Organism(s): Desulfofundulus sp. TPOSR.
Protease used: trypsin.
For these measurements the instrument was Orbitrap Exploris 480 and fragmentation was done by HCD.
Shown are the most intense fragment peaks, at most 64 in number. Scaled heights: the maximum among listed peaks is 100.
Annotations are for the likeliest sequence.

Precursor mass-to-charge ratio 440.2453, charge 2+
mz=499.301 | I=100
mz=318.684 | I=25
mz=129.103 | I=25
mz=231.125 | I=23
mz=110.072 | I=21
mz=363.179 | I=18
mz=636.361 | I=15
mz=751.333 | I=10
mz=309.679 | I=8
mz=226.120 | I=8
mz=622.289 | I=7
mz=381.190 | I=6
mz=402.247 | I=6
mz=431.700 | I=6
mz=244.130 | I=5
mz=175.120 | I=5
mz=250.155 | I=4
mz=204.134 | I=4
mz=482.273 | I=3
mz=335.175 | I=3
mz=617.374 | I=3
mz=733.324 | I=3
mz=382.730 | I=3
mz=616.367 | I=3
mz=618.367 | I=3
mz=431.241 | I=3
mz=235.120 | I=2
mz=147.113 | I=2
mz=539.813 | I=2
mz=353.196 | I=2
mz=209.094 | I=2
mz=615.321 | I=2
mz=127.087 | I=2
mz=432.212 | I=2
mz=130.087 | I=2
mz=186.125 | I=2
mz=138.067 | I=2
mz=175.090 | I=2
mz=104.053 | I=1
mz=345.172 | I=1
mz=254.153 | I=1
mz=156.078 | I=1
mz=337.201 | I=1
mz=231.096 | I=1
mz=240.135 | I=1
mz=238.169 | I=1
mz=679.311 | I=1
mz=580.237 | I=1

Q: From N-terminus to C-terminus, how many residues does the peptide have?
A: 8 residues.

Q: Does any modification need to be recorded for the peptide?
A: No modification to report.

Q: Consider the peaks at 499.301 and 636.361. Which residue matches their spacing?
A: Here the gap is 137.060, a match for histidine (H) with its residue mass of 137.059.

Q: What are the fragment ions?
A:
| m/z | ion |
|---|---|
| 175.120 | y1 |
| 402.247 | y4 |
| 499.301 | y5 |
| 250.155 | y5^2+ |
| 636.361 | y6 |
| 318.684 | y6^2+ |
| 382.730 | y7^2+ |
| 244.130 | b2 |
| 381.190 | b3 |
| 482.273 | y5-NH3 |
| 226.120 | b2-H2O |
| 363.179 | b3-H2O |
| 353.196 | a3 |
| 431.241 | parent-H2O^2+ |
| 235.120 | internal HP |
| 254.153 | internal PGV |
| 110.072 | imm H |

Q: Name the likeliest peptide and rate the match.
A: DKHPGVAR
Posterior probability: 99%
Alternative assignments: none

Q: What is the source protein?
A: sulfate adenylyltransferase (SAMN02745219_03055, A0A1M6L4S9, Desulfofundulus thermosubterraneus), residues 135 to 142.

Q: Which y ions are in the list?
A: y1, y4, y5, y6 and y7.

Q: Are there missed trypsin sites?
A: 1 in total, after K2.

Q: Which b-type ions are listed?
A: b2 and b3.